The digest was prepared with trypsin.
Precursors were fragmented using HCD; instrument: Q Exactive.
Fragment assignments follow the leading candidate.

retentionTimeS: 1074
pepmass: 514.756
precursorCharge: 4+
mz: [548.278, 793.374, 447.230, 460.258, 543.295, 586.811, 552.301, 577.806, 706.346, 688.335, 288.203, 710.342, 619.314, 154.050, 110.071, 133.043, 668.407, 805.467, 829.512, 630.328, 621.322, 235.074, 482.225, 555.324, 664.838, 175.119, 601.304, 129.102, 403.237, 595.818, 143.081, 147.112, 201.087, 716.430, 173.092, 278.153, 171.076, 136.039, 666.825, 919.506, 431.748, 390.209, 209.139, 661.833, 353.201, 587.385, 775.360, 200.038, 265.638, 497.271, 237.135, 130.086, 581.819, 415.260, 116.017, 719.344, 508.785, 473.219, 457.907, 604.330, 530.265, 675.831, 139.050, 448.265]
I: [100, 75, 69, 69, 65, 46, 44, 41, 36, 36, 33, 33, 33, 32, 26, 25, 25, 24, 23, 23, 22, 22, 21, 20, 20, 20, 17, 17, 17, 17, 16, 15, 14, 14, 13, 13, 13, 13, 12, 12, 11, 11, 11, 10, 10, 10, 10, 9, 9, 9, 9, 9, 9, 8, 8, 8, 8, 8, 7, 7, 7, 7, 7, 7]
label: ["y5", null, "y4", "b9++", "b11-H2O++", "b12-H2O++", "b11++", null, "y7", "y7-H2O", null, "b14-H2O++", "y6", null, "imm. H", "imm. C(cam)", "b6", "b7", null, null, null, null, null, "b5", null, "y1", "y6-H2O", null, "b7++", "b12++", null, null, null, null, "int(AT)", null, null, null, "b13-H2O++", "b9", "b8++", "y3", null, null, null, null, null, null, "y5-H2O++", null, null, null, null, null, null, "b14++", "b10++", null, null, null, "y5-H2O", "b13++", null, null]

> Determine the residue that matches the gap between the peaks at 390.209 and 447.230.
A gap of 57.021 fits glycine (G), residue mass 57.021.

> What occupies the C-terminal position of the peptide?
It is arginine (R).

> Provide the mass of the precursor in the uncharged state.
A neutral mass of 2054.995 Da follows from (m/z − 1.00728) × 4.

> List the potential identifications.
1. RVLGQ[Deamidated]LHGGPSSC[Carbamidomethyl]SATGTNR (95%)

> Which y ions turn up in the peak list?
y1, y3, y4, y5, y6 and y7.